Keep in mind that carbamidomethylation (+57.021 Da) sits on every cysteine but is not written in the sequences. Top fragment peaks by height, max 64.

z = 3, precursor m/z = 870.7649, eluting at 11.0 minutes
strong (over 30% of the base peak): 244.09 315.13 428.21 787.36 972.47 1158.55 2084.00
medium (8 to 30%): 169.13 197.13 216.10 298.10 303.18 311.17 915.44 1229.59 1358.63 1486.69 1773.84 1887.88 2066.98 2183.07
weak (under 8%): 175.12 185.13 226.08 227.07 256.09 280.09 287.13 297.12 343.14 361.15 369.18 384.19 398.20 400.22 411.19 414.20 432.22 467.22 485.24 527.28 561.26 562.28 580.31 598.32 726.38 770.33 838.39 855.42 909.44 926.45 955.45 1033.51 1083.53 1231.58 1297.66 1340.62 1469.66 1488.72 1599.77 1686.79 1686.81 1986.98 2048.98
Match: NEALVPVNSSLQEAWGKPEEEQR - confident
Modified residues: none
Elemental formula: C112H176N32O40
Theoretical neutral mass: 2609.2722 Da
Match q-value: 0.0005
Measured neutral mass: 2609.273 Da
Order taken from the database: N1-E2, P6-V7, P18-E19
Peaks accounted for: int VP-CO 169.13, y1 175.12, int AL 185.13, int VP 197.13, a2 216.10, b2-H2O 226.08, b2-NH3 227.07, b2 244.09, a3 287.13, b3-H2O 297.12, b3-NH3 298.10, y2 303.18, int PVN 311.17, b3 315.13, int PVNS 398.20, a4 400.22, b4-NH3 411.19, b4 428.21, y3 432.22, b5 527.28, y4 561.26, y6-NH3 770.33, y6 787.36, y7 915.44, y8-NH3 955.45, y8 972.47, y18-H2O++ 1033.51, y19-NH3++ 1083.53, y9 1158.55, y10 1229.59, y11-H2O 1340.62, y11 1358.63, y12-NH3 1469.66, y12 1486.69, y13 1599.77, y14 1686.81, y15 1773.84, y16 1887.88, y18-NH3 2066.98, y18 2084.00, y19 2183.07

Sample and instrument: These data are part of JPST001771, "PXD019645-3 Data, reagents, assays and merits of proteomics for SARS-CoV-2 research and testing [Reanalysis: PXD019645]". Experimental condition: material: cells. enzyme=trypsin. Data acquired on Orbitrap Fusion Lumos.